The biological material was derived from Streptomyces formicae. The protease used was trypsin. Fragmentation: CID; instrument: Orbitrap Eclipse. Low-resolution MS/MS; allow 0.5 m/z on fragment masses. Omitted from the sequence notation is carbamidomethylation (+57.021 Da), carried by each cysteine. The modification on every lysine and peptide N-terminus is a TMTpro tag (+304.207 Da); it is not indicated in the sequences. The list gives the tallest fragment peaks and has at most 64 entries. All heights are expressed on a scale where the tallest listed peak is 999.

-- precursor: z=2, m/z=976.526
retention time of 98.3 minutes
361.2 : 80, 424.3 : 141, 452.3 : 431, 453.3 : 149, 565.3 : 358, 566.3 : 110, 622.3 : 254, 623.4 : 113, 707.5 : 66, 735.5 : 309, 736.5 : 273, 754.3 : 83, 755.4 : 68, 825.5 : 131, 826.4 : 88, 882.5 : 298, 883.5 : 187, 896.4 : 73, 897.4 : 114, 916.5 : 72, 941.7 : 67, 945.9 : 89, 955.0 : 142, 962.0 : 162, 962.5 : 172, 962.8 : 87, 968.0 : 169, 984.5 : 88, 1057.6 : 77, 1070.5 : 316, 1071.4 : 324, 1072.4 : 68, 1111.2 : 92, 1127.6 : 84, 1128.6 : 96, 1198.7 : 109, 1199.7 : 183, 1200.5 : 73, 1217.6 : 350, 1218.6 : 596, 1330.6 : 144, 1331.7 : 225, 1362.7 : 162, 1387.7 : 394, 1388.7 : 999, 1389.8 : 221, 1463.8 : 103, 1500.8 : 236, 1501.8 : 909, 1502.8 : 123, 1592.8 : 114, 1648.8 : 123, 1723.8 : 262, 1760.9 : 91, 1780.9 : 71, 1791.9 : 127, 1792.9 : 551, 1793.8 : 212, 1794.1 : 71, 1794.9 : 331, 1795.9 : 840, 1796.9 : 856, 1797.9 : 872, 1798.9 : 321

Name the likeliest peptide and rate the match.
FLGLFSSAAYTESVR (prob. 0.99)

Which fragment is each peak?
[(361.2, "y3"), (424.3, "a1"), (452.3, "b1"), (453.3, "b1 isotope"), (565.3, "b2"), (566.3, "b2 isotope"), (622.3, "b3"), (623.4, "b3 isotope"), (707.5, "a4"), (735.5, "b4"), (754.3, "y6"), (825.5, "y7"), (826.4, "y7 isotope"), (882.5, "b5"), (883.5, "b5 isotope"), (896.4, "y8"), (941.7, "a6"), (1070.5, "y10"), (1127.6, "b8"), (1198.7, "b9"), (1217.6, "y11"), (1330.6, "y12"), (1387.7, "y13"), (1500.8, "y14")]